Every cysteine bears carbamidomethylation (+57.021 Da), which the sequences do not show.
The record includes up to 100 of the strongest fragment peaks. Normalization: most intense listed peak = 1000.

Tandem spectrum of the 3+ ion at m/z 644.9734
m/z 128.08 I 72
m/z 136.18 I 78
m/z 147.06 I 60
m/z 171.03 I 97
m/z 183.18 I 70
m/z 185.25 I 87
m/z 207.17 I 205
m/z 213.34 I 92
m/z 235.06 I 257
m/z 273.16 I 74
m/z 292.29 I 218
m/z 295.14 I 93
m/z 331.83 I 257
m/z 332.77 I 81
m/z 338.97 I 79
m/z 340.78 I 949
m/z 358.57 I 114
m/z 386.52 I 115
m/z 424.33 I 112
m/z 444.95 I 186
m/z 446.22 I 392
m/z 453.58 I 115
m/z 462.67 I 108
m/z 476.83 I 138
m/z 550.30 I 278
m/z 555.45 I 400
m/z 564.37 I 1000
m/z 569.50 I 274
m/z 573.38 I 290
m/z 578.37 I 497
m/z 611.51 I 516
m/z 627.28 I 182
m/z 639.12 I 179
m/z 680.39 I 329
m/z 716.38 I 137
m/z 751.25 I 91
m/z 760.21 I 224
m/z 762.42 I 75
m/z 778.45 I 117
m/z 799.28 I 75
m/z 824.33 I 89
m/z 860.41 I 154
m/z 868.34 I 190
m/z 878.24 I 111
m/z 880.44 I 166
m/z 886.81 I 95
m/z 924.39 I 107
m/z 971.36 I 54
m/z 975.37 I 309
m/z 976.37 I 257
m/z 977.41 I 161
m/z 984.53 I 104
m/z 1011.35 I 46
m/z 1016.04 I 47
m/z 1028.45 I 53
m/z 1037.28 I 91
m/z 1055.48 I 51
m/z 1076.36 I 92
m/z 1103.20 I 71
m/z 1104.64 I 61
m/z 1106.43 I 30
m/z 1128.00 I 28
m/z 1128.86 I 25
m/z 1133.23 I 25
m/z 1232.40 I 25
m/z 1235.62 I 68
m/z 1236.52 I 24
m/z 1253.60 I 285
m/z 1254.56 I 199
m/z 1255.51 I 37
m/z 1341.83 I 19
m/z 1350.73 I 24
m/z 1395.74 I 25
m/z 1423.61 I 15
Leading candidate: TPESSHEGVITDPHSPSR [high]
Theoretical neutral mass: 1931.8973 Da
Intensity explained: 35%
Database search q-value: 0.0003
From protein: Endothelin-converting enzyme 1 (ece1, A0A8M1NC81)
Location: 715-732
Taxon: Danio rerio
Measured neutral mass: 1931.898 Da
Residues whose order the peaks leave open: E3-S4, H6-V9, I10-D12, S15-R18
Fragment matches: 340.78 is y6++, 611.51 is y17+++, 446.22 is y4, 680.39 is y6, 1253.60 is b12, 760.21 is y14++, 292.29 is y5++, 1254.56 is b12 iso1, 868.34 is y16++, 627.28 is b12++, 716.38 is y13++, 778.45 is y7-NH3, 462.67 is b9++, 924.39 is b9, 171.03 is a2, 1235.62 is b12-H2O, 1350.73 is b13, 1236.52 is b12-H2O iso1

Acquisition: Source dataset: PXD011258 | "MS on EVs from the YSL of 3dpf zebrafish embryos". Organism(s): Danio rerio. Digestion of the proteins employed trypsin. Instrument: LTQ Orbitrap, HCD. Fragment m/z values are accurate only to about 0.5.